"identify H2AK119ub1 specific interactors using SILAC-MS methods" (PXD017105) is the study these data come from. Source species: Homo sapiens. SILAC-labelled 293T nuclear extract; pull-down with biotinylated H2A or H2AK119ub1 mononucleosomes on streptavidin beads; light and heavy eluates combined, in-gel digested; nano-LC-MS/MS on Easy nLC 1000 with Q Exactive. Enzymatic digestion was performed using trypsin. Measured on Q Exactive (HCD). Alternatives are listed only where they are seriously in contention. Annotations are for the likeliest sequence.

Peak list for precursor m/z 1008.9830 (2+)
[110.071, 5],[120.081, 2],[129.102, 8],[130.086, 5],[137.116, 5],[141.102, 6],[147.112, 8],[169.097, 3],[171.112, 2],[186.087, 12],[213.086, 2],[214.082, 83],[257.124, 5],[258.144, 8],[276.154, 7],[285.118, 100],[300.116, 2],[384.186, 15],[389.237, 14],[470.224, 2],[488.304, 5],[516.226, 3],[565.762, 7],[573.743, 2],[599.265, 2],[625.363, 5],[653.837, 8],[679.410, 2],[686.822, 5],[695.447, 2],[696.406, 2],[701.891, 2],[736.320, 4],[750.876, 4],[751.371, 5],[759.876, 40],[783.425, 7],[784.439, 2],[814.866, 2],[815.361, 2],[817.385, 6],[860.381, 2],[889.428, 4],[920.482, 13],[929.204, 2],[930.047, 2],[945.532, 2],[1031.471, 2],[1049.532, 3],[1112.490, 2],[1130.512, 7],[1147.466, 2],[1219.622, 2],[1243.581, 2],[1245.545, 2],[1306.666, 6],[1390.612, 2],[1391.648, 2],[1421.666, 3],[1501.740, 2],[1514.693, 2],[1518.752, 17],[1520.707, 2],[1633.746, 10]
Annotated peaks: 147.112 y1 +K; 276.154 y2 +E; 389.237 y3 +L; 488.304 y4 +V; 625.363 y5 +H; 696.406 y6 +A; 783.425 y7 +S; 920.482 y8 +H; 1049.532 y9 +E; 1219.622 y11 +GL; 1306.666 y12 +S; 653.837 y12²⁺; 1518.752 y14 +PD; 759.876 y14²⁺; 817.385 y15²⁺ +D; 214.082 b3 +(fo)-GGA; 285.118 b4 +A; 384.186 b5 +V; 814.866 b17²⁺; 129.102 y1-H2O; 130.086 y1-NH3; 258.144 y2-H2O; 1501.740 y14-NH3; 750.876 y14-H2O²⁺; 751.371 y14-NH3²⁺; 186.087 a3; 257.124 a4; 171.112 int. AV; 213.086 int. DP; 300.116 int. PDS; 470.224 int. PDSGL; 599.265 int. PDSGLE; 110.071 imm(H); 815.361 b17²⁺ 13C
Peptide call: (fo)-GGAAVDPDSGLEHSAHVLEK 0.90
Mods: formylation on the N-terminus | Molecular formula: C85H133N25O32 | Monoisotopic mass: 2015.9548 Da | Precursor mass error: -1.7 ppm | Share of listed intensity explained: 81% | Cleavages seen: 15 of 19 | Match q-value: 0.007 | From protein: Poly [ADP-ribose] polymerase 1 (PARP1, P09874) | Position in protein: 529-548 | Order not shown by the fragments: G1-A3, P7-D8, G10-L11